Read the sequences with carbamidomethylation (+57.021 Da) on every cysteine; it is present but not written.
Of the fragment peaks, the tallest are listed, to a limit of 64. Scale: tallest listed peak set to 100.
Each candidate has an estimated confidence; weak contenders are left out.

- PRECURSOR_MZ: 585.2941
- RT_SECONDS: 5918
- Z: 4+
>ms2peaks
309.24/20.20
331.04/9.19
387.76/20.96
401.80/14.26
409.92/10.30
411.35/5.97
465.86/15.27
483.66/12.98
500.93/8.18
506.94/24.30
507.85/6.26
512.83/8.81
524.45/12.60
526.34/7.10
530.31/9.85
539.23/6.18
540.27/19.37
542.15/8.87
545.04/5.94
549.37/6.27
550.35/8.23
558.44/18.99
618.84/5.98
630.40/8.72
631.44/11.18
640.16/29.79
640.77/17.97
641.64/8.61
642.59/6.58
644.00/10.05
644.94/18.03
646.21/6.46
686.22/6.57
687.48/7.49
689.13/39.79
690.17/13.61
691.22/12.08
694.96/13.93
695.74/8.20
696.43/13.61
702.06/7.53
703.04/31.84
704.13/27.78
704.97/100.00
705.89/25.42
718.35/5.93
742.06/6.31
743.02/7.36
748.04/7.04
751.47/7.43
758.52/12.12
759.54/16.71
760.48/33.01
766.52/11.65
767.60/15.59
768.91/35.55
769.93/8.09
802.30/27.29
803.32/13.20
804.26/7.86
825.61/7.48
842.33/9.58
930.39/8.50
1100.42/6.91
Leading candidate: CLHMFLQEEAIDR[+10.0083]NYVPGK[+8.0142]
Reliability: 0.99
Calculated monoisotopic mass: 2337.1365 Da
Error: +4.6 ppm
Share of listed intensity explained: 40%
Organism: Homo sapiens
Ion assignments: 309.24: y(3); 401.80: b(6)++; 411.35: b(3); 465.86: b(7)++; 483.66: y(8)++; 530.31: b(8)++; 540.27: y(9)++; 542.15: b(4); 630.40: b(10)++; 640.16: y(11)++; 689.13: b(5) or y(17)+++; 704.97: y(12)++; 768.91: y(13)++; 802.30: b(6); 803.32: b(6) M+1; 825.61: y(14)++; 930.39: b(7)

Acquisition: The sample analysed here came from Homo sapiens. Recorded for this sample: strain: RPE-1; material: cell lysate; extract: GFP nanotrap immunoprecipitation; silac channels: GFP (light), GFP-SNX3 (medium), GFP-SNX12 (heavy). Protease: trypsin. Peptides were fragmented with CID and the spectra were recorded on LTQ Orbitrap Velos. Fragment tolerance: 0.5 m/z.